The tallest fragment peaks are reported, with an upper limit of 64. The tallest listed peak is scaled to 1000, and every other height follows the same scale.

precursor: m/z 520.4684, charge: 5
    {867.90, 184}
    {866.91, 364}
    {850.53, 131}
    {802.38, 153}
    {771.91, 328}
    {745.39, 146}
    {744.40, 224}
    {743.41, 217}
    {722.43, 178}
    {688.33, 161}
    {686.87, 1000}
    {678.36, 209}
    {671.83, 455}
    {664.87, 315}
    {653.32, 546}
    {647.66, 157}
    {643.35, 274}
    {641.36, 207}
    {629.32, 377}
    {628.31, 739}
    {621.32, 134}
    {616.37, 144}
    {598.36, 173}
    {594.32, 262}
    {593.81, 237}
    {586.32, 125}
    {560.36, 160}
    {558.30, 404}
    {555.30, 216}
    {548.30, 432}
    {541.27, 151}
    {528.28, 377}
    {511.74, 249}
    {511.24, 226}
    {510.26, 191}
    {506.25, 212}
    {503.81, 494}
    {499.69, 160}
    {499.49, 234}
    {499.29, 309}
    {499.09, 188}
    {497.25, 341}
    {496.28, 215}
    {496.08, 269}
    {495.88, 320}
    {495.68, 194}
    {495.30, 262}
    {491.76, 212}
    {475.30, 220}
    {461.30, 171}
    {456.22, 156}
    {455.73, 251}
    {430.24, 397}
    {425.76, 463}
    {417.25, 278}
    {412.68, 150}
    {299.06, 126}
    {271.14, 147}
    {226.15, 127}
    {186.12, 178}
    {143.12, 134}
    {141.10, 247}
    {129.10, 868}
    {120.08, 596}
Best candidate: [+57.0215]-KSAPSIPKENFSC[+57.0215]LTRLDHNRA (0.50); else K[+57.0215]SAPSIPKENFSC[+57.0215]LTRLDHNRA (0.20)
Localization is not certain.
Fragment ions (best match):
120.08 → imm F
186.12 → b1+
491.76 → y8++
497.25 → y4+
510.26 → b5-H2O+
511.24 → b5-NH3+
528.28 → b5+
548.30 → y9++
555.30 → b10++
628.31 → y10++
641.36 → b6+
653.32 → y16+++
671.83 → y11++
802.38 → y13++
866.91 → y14++

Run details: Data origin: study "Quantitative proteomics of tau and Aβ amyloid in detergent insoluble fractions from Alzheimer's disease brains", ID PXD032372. organism=Homo sapiens. The sample: material: frontal cortex; clinical group: Alzheimer's disease. The protein sample was treated with Lys-N for digestion. Recorded with HCD fragmentation (instrument: Orbitrap Eclipse).